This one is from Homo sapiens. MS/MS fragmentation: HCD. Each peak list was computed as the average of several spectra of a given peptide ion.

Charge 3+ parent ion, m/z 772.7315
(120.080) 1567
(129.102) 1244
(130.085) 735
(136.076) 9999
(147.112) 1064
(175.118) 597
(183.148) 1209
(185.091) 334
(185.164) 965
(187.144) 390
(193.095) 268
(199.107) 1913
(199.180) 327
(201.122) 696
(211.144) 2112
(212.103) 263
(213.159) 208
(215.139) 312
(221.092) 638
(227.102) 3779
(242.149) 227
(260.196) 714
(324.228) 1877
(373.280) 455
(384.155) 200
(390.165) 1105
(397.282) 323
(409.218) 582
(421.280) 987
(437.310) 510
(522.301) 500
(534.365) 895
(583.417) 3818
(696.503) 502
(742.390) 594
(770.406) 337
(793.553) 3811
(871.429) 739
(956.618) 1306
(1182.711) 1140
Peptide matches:
1) YGYATTADGYAPEYPLPLIIK | 99%
Elemental formula: C111H162N22O32 | Share of listed intensity explained: 83% | Cleavages seen: 10 of 20 | From protein: Desmocollin-1 (DSC1, Q08554) | Species: Homo sapiens | Residues whose order the peaks leave open: Y1-G2, A4-A11, P12-E13, P17-L18
Labelled peaks:
(120.080) 1567 "?"
(129.102) 1244 "y1-H2O"
(130.085) 735 "y1-NH3"
(136.076) 9999 "Y immonium"
(147.112) 1064 "y1"
(175.118) 597 "?"
(183.148) 1209 "int PL-CO"
(185.091) 334 "?"
(185.164) 965 "?"
(187.144) 390 "y3++"
(193.095) 268 "a2"
(199.107) 1913 "int PE-CO"
(199.180) 327 "?"
(201.122) 696 "?"
(211.144) 2112 "int PL"
(212.103) 263 "?"
(213.159) 208 "?"
(215.139) 312 "?"
(221.092) 638 "b2"
(227.102) 3779 "int PE"
(242.149) 227 "?"
(260.196) 714 "y2"
(324.228) 1877 "int LPL"
(373.280) 455 "y3"
(384.155) 200 "b3"
(390.165) 1105 "int PEY"
(397.282) 323 "y7++"
(409.218) 582 "?"
(421.280) 987 "int PLPL"
(437.310) 510 "int LPLI"
(522.301) 500 "?"
(534.365) 895 "int PLPLI"
(583.417) 3818 "y5"
(696.503) 502 "y6"
(742.390) 594 "?"
(770.406) 337 "?"
(793.553) 3811 "y7"
(871.429) 739 "?"
(956.618) 1306 "y8"
(1182.711) 1140 "y10"